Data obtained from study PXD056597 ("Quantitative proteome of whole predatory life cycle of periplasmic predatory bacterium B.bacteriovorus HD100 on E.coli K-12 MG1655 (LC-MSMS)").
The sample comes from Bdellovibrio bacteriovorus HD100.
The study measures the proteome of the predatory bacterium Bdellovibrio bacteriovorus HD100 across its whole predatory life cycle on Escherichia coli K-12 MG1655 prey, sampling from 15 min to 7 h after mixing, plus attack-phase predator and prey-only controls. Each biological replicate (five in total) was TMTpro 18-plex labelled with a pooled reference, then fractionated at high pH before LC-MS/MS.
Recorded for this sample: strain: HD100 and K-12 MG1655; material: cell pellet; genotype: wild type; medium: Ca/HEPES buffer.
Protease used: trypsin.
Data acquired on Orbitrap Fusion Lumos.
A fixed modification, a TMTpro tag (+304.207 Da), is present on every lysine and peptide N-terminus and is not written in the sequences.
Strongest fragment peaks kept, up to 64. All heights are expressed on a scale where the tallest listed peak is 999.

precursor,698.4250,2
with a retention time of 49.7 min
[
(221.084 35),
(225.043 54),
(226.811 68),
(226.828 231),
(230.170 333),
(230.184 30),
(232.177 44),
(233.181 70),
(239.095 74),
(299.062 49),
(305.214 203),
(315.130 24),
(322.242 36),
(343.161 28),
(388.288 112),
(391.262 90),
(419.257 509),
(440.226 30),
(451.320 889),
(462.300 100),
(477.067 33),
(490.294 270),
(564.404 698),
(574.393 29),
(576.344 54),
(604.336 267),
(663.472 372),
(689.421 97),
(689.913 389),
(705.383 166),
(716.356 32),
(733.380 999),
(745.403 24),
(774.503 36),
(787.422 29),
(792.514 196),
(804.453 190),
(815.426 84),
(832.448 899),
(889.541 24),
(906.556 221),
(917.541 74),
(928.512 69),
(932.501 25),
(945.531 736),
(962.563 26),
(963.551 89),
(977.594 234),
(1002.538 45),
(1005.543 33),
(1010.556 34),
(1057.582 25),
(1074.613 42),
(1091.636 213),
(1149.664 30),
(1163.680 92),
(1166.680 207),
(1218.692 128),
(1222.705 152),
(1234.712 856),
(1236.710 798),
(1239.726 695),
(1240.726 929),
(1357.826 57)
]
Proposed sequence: NANEVLK, probability 99%
Mods: only the fixed ones | Calculated mass: 1394.8379 Da | Intensity explained: 58% | Bonds covered: 6 of 6 | Protein: NADH dehydrogenase I chain G (nuoG, Q6MIR8) | Residues: 274-280 | Precursor neutral mass: 1394.835 Da | Stretches of unproven order: none
Ion assignments:
[
(221.084 35) [?],
(225.043 54) [?],
(226.811 68) [?],
(226.828 231) [?],
(230.170 333) [?],
(230.184 30) [?],
(232.177 44) [?],
(233.181 70) [?],
(239.095 74) [?],
(299.062 49) [?],
(305.214 203) [intact tag],
(315.130 24) [internal ANE],
(322.242 36) [?],
(343.161 28) [internal NEV],
(388.288 112) [?],
(391.262 90) [a1],
(419.257 509) [b1],
(440.226 30) [?],
(451.320 889) [y1],
(462.300 100) [a2],
(477.067 33) [?],
(490.294 270) [b2],
(564.404 698) [y2],
(574.393 29) [?],
(576.344 54) [a3],
(604.336 267) [b3],
(663.472 372) [y3],
(689.421 97) [p-H2O++],
(689.913 389) [p-NH3++],
(705.383 166) [a4],
(716.356 32) [b4-NH3],
(733.380 999) [b4],
(745.403 24) [?],
(774.503 36) [y4-H2O],
(787.422 29) [?],
(792.514 196) [y4],
(804.453 190) [a5],
(815.426 84) [b5-NH3],
(832.448 899) [b5],
(889.541 24) [?],
(906.556 221) [y5],
(917.541 74) [a6],
(928.512 69) [b6-NH3],
(932.501 25) [?],
(945.531 736) [b6],
(962.563 26) [?],
(963.551 89) [?],
(977.594 234) [y6],
(1002.538 45) [?],
(1005.543 33) [?],
(1010.556 34) [?],
(1057.582 25) [?],
(1074.613 42) [?],
(1091.636 213) [?],
(1149.664 30) [?],
(1163.680 92) [?],
(1166.680 207) [?],
(1218.692 128) [?],
(1222.705 152) [?],
(1234.712 856) [?],
(1236.710 798) [?],
(1239.726 695) [?],
(1240.726 929) [?],
(1357.826 57) [?]
]